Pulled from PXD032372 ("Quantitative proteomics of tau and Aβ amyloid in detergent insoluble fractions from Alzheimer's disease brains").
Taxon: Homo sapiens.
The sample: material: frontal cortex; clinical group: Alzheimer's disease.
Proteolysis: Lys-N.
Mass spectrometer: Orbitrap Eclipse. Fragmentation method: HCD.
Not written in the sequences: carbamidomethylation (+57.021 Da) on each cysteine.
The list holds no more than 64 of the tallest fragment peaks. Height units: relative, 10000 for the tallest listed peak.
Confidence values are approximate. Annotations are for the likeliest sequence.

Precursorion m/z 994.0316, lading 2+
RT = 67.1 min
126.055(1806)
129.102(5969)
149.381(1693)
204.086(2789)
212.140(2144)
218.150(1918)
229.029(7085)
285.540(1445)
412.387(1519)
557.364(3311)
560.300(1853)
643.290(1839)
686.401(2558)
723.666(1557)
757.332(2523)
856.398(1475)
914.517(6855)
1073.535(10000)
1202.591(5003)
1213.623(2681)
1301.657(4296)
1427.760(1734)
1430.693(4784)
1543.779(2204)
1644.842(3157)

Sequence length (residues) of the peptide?
Residues: 18.

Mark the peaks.
218.150,y2
560.300,y5
1073.535,y10
1202.591,y11
1301.657,y12
1430.693,y13
1543.779,y14
1644.842,y15
557.364,b5
686.401,b6
914.517,b8
1213.623,b11
1427.760,b13
212.140,b2-H2O
643.290,int(PSDTIE)

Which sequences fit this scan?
{"KTITLEVEPSDTIENVKA": "99%"}